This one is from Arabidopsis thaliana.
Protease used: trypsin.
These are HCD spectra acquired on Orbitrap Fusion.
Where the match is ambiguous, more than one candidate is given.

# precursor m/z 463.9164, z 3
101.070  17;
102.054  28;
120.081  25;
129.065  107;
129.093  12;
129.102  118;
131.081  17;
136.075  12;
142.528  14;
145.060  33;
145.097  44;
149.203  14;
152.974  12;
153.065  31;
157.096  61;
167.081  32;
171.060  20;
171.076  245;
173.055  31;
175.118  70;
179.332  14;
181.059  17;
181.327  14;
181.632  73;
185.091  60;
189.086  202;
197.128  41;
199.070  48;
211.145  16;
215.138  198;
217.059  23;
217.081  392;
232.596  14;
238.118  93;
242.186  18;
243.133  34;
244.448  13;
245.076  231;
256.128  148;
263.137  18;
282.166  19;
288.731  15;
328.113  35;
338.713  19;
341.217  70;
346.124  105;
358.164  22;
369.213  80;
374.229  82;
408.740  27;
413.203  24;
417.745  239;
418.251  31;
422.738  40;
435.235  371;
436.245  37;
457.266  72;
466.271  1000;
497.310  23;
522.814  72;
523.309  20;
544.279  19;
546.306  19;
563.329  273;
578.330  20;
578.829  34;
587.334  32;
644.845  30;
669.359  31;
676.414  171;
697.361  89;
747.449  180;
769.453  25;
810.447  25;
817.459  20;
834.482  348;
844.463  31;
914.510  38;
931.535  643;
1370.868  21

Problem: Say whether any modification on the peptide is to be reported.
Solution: None to report.

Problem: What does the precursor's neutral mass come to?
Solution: 1388.727 Da, calculated as (m/z − 1.00728) × 3.

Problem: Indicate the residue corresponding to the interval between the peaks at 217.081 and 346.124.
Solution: Here the gap is 129.043, a match for glutamate (E) with its residue mass of 129.043.

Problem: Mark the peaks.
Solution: y8++ = 466.271; y8 = 931.535; b2 = 217.081; y3 = 435.235; y7 = 834.482; y4 = 563.329; y7++ = 417.745; int(DE) = 245.076; a2 = 189.086; int(EI-CO) = 215.138; y6 = 747.449; y5 = 676.414; int(PSA) = 256.128; b3 = 346.124; int(PSA-H2O) = 238.118; y6++ = 374.229; int(IPSA) = 369.213; y8-H2O++ = 457.266; y9++ = 522.814; y1 = 175.118; int(PS-CO) = 157.096; int(PS) = 185.091; b2-H2O = 199.070; y8-NH3 = 914.510; b3-H2O = 328.113; int(EI) = 243.133; int(PS-H2O) = 167.081; y10++ = 587.334; y11++ = 644.845; E immonium = 102.054; y7-H2O++ = 408.740; int(PSAIK) = 497.310; y10-H2O++ = 578.330; y7-NH3 = 817.459; y5++ = 338.713; y4-NH3 = 546.306; y4++ = 282.166; int(IK) = 242.186; int(IP) = 211.145; Y immonium = 136.075

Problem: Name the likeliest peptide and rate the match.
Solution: TDEIPSAIKPYR
How sure: confident, 99%

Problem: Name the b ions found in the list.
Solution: b2 and b3.